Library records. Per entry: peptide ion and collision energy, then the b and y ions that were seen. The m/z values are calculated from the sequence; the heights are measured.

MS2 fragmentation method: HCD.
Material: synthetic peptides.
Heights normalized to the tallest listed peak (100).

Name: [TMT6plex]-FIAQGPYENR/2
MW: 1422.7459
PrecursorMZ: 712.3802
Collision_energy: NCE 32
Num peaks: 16
175.119 31 y1
289.162 72 y2
377.239 86 b1
418.204 5 y3
490.323 62 b2
561.360 54 b3
678.321 18 y5
689.418 75 b4
735.342 57 y6
746.440 81 b5
863.401 30 y7
934.438 100 y8
1006.556 29 b7
1047.522 87 y9
1135.599 55 b8
1249.641 31 b9

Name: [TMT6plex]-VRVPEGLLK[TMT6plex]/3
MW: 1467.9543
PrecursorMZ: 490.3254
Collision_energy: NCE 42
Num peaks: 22
243.174 12 b2 2+
245.184 2 y2 2+
292.708 13 b3 2+
329.239 2 b1
341.234 11 b4 2+
376.276 100 y1
405.755 29 b5 2+
434.266 35 b6 2+
485.340 11 b2
489.360 85 y2
490.808 14 b7 2+
547.350 4 b8 2+
584.408 12 b3
602.444 11 y3
659.465 34 y4
788.508 12 y5
810.503 10 b5
867.525 27 b6
885.561 13 y6
980.609 9 b7
984.629 2 y7
1093.693 2 b8

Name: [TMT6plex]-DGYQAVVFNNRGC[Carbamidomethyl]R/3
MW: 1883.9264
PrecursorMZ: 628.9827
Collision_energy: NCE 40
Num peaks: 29
175.119 34 y1
274.640 3 y4 2+
331.661 4 y5 2+
335.150 4 y2
345.197 18 b1
388.683 4 y6 2+
392.171 21 y3
402.219 27 b2
462.217 5 y7 2+
511.751 5 y8 2+
548.272 2 y4
561.285 3 y9 2+
565.282 64 b3
596.804 6 y10 2+
660.833 6 y11 2+
662.315 2 y5
693.341 81 b4
764.378 100 b5
770.875 44 y13 2+
775.899 2 b12 2+
776.358 4 y6
855.915 7 b13 2+
863.446 40 b6
923.426 7 y7
1022.495 6 y8
1109.583 1 b8
1121.563 3 y9
1192.600 3 y10
1320.659 1 y11

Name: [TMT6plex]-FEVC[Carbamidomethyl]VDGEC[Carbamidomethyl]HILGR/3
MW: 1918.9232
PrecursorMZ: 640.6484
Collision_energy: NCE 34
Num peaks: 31
175.119 18 y1
232.140 45 y2
298.187 28 y5 2+
345.224 68 y3
377.239 10 b1
378.203 36 y6 2+
442.724 4 y7 2+
458.309 63 y4
471.235 64 y8 2+
506.281 66 b2
528.748 13 y9 2+
578.282 3 y10 2+
595.367 52 y5
605.350 100 b3
658.298 3 y11 2+
707.832 3 y12 2+
731.818 20 b10 2+
755.398 37 y6
765.380 65 b4
788.360 6 b11 2+
844.902 3 b12 2+
864.449 12 b5
884.441 8 y7
941.462 30 y8
979.476 30 b6
1036.497 10 b7
1056.489 33 y9
1155.557 6 y10
1165.540 11 b8
1315.588 3 y11
1325.570 6 b9

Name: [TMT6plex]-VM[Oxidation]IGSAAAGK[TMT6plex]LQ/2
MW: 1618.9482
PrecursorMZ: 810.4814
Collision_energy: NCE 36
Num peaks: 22
147.076 4 y1
260.160 2 y2
329.239 100 b1
476.274 33 b2
589.358 13 b3
617.418 12 y3
646.380 8 b4
674.440 41 y4
680.905 30 b10 2+
733.412 7 b5
737.447 24 b11 2+
745.477 35 y5
804.449 10 b6
816.514 33 y6
875.486 11 b7
887.551 24 y7
946.523 7 b8
974.583 18 y8
1003.544 3 b9
1031.605 51 y9
1144.689 21 y10
1291.724 7 y11

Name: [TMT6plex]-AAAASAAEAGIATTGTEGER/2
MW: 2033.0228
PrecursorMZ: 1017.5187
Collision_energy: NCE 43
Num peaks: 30
175.119 57 y1
301.207 94 b1
304.162 4 y2
361.183 51 y3
372.244 100 b2
443.282 86 b3
490.226 8 y4
514.319 51 b4
591.273 4 y5
601.351 44 b5
648.295 10 y6
672.388 32 b6
743.425 24 b7
749.342 6 y7
850.390 5 y8
872.468 18 b8
921.427 6 y9
943.505 9 b9
1000.526 16 b10
1034.511 1 y10
1091.533 7 y11
1113.610 2 b11
1162.570 13 y12
1184.647 2 b12
1291.612 3 y13
1362.650 5 y14
1433.687 3 y15
1520.719 3 y16
1591.756 3 y17
1662.793 2 y18

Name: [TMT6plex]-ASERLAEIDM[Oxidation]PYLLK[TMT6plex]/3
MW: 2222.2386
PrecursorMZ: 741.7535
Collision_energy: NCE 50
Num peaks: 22
301.207 38 b1
337.195 36 b4 2+
376.276 100 y1
388.239 29 b2
393.737 6 b5 2+
429.256 13 b6 2+
489.360 61 y2
493.777 47 b7 2+
517.282 41 b3
550.319 10 b8 2+
602.444 31 y3
607.833 87 b9 2+
673.383 13 b4
681.350 6 b10 2+
683.878 2 y9 2+
811.408 3 b12 2+
857.504 3 b6
862.560 10 y5
924.492 2 b14 2+
986.547 30 b7
1099.631 5 b8
1214.658 36 b9

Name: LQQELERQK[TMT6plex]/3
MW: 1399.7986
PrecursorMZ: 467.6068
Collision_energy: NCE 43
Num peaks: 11
242.150 19 b2
252.671 3 y2 2+
330.721 45 y3 2+
376.276 65 y1
395.243 30 y4 2+
451.785 57 y5 2+
504.334 53 y2
516.306 42 y6 2+
580.335 100 y7 2+
644.365 30 y8 2+
660.435 5 y3

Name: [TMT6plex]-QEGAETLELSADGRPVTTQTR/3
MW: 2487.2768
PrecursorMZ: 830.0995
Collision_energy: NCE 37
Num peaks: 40
175.119 27 y1
276.167 3 y2
358.229 19 b1
401.725 4 y7 2+
404.225 3 y3
487.271 16 b2
505.273 3 y4
508.286 100 y9 2+
544.293 9 b3
565.799 4 y10 2+
601.318 3 y11 2+
606.321 8 y5
615.330 13 b4
644.834 3 y12 2+
701.376 16 y13 2+
705.389 3 y6
744.373 21 b5
765.897 2 y14 2+
802.442 54 y7
822.439 5 y15 2+
843.928 11 b14 2+
845.420 29 b6
872.963 8 y16 2+
937.484 4 y17 2+
941.989 2 b16 2+
958.504 13 b7
973.003 2 y18 2+
992.513 3 b17 2+
1001.514 15 y19 2+
1015.564 11 y9
1066.035 11 y20 2+
1087.547 25 b8
1107.066 3 b19 2+
1157.590 9 b20 2+
1200.631 5 b9
1201.628 5 y11
1287.663 2 b10
1288.660 2 y12
1473.727 11 b12
1530.749 1 b13

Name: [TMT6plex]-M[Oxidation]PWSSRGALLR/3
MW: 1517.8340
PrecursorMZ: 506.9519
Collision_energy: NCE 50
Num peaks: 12
175.119 100 y1
288.203 11 y2
343.227 7 y6 2+
377.206 10 b1
386.743 7 y7 2+
401.287 7 y3
430.259 3 y8 2+
472.324 7 y4
523.299 2 y9 2+
529.346 33 y5
571.825 8 y10 2+
859.511 1 y8

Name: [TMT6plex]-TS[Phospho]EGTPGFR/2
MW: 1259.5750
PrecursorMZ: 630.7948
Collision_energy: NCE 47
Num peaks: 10
175.119 100 y1
322.187 8 y2
331.218 31 b1
379.209 7 y3
476.262 58 y4
498.216 2 b2
577.309 6 y5
634.331 39 y6
684.280 3 b4
763.373 9 y7

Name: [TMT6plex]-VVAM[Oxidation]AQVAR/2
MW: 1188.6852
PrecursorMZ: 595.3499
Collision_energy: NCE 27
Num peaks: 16
175.119 63 y1
246.156 8 y2
329.239 100 b1
345.224 5 y3
428.307 44 b2
473.283 10 y4
499.344 20 b3
544.320 12 y5
646.380 13 b4
691.356 7 y6
717.417 10 b5
762.393 28 y7
845.475 27 b6
861.461 57 y8
944.544 18 b7
1015.581 29 b8

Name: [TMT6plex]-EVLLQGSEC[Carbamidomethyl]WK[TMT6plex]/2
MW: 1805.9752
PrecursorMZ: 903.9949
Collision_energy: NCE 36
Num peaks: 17
359.213 79 b1
376.276 100 y1
458.281 69 b2
562.355 21 y2
571.365 100 b3
684.449 53 b4
722.386 21 y3
812.508 29 b5
869.529 11 b6
938.460 12 y5
995.482 52 y6
1085.604 8 b8
1123.540 33 y7
1236.624 29 y8
1245.635 7 b9
1349.708 16 y9
1448.777 11 y10